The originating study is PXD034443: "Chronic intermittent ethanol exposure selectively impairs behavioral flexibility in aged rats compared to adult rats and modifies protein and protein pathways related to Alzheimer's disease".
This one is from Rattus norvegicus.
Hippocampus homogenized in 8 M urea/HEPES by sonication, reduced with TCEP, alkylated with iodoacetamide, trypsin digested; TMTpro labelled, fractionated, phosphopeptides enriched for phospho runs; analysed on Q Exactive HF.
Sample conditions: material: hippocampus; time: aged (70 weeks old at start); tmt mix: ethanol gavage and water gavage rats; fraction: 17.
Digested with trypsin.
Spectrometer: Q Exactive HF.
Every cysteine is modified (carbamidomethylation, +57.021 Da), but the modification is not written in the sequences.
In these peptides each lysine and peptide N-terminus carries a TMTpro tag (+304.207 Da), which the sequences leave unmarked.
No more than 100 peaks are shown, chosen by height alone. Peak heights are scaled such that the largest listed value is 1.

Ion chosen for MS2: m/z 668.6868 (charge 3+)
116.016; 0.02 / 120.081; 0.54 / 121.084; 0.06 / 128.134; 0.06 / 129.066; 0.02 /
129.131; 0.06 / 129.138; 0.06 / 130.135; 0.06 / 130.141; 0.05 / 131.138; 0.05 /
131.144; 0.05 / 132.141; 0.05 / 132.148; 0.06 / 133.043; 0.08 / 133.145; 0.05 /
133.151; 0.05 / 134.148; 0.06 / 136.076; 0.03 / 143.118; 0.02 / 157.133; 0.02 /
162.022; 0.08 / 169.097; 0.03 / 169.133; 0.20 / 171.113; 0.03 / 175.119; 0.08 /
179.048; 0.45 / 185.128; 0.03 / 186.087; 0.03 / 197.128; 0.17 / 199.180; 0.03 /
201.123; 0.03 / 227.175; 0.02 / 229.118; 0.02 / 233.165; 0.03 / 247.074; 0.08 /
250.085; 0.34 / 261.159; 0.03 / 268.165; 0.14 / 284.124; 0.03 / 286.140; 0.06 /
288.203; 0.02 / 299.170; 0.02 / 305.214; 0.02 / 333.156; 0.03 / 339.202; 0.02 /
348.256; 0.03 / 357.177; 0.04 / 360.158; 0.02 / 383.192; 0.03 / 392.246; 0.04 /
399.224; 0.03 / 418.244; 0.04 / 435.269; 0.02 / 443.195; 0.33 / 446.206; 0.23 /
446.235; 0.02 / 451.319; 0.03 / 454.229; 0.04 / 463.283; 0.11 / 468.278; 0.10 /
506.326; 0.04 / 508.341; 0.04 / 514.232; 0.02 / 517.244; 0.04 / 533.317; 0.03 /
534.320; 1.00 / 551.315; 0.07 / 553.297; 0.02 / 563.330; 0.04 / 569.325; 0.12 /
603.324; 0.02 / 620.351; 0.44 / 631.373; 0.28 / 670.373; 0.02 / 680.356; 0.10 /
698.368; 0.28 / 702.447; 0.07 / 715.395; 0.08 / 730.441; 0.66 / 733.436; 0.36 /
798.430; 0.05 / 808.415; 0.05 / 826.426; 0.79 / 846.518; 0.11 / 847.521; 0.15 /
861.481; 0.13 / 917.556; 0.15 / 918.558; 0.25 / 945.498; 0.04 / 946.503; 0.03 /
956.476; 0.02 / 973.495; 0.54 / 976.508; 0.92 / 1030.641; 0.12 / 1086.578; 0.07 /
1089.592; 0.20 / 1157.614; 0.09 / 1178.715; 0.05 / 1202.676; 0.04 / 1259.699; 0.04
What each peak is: [(179.048, "y1"), (250.085, "y2"), (446.206, "y4"), (517.244, "y5"), (392.246, "b1"), (463.283, "b2"), (534.320, "b3"), (631.373, "b4"), (730.441, "b5"), (861.481, "b6"), (976.508, "b7"), (1089.592, "b8"), (1202.676, "b9"), (1259.699, "b10"), (506.326, "a3"), (702.447, "a5"), (268.165, "internal APV"), (284.124, "internal DAP"), (286.140, "internal GLD"), (339.202, "internal AAPV"), (357.177, "internal GLDA"), (360.158, "internal MDL"), (383.192, "internal DAPV"), (399.224, "internal DLLG"), (443.195, "internal PVMD"), (133.043, "Imm-C(cam)"), (305.214, "cleaved tag"), (128.134, "tag reporter"), (129.131, "tag reporter"), (129.138, "tag reporter"), (130.135, "tag reporter"), (130.141, "tag reporter"), (131.138, "tag reporter"), (131.144, "tag reporter"), (132.141, "tag reporter"), (132.148, "tag reporter"), (133.145, "tag reporter"), (133.151, "tag reporter"), (134.148, "tag reporter")]
Plausible peptides:
  SAAPVMDLLGLDAPVAC	99%
Modifications: only the fixed ones | Chemical formula: C81[13C]7H147N19[15N]2O27S2 | Calculated mass: 2003.0392 Da | Precursor mass error: -0.3 ppm | Matched intensity: 50% | Protein: Small ArfGAP2 (Smap2, A0A8J8XM71) | Protein's organism: Rattus norvegicus | Peptide ends: one end was not made by the enzyme